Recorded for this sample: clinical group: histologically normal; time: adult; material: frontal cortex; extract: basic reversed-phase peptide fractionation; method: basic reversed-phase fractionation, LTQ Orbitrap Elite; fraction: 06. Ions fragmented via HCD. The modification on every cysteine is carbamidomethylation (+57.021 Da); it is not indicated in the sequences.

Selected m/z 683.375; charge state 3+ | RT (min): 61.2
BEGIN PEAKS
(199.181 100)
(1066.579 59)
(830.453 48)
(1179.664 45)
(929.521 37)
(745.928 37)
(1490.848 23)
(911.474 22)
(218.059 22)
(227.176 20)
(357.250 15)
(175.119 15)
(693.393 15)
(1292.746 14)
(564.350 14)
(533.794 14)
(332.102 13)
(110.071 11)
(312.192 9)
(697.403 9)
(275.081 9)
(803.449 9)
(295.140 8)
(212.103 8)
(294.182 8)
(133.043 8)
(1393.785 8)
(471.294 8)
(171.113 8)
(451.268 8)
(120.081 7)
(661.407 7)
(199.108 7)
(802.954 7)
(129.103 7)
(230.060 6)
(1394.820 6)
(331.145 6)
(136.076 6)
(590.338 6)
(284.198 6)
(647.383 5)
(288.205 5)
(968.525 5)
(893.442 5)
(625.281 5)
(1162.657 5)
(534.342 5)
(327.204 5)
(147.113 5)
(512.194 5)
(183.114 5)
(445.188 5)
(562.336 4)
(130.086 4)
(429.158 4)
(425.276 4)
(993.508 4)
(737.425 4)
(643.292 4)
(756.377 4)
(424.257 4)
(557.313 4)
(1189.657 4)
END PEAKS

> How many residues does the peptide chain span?
Number of residues: 17.

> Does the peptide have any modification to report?
The answer is no.

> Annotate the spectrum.
110.071 [immonium H] | 133.043 [immonium C(cam)] | 136.076 [immonium Y] | 171.113 [int IG] | 175.119 [y1] | 199.108 [int PT] | 199.181 [a2] | 212.103 [int NP] | 218.059 [int GC] | 227.176 [b2] | 275.081 [int CN] | 284.198 [b3] | 288.205 [y2] | 294.182 [int PTI-18] | 312.192 [int PTI] | 331.145 [int IGC] | 332.102 [int GCN] | 425.276 [int PTIL] | 429.158 [int GCNP] | 445.188 [int IGCN] | 451.268 [y3] | 533.794 [y8^2] | 562.336 [int PTILH] | 564.350 [y4] | 590.338 [y9^2] | 661.407 [int PTILHV] | 693.393 [y5] | 697.403 [y11^2] | 745.928 [y12^2] | 756.377 [b7] | 802.954 [y13^2] | 803.449 [y13^2 M+1] | 830.453 [y6] | 911.474 [y15^2] | 929.521 [y7] | 1066.579 [y8] | 1179.664 [y9] | 1292.746 [y10] | 1393.785 [y11] | 1490.848 [y12]

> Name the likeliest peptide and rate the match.
IIGCNPTILHVHELYIR
ID confidence: firm

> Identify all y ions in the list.
y1, y2, y3, y4, y5, y6, y7, y8, y9, y10, y11, y12, y13 and y15.

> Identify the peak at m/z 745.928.
The peak at m/z 745.928 is the ion y12^2, which here means the last 12 residues (PTILHVHELYIR), charge 2+.

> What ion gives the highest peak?
m/z 199.181 corresponds to a2, i.e. the first 2 residues (II), charge 1+, minus CO.

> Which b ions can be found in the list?
b2, b3 and b7.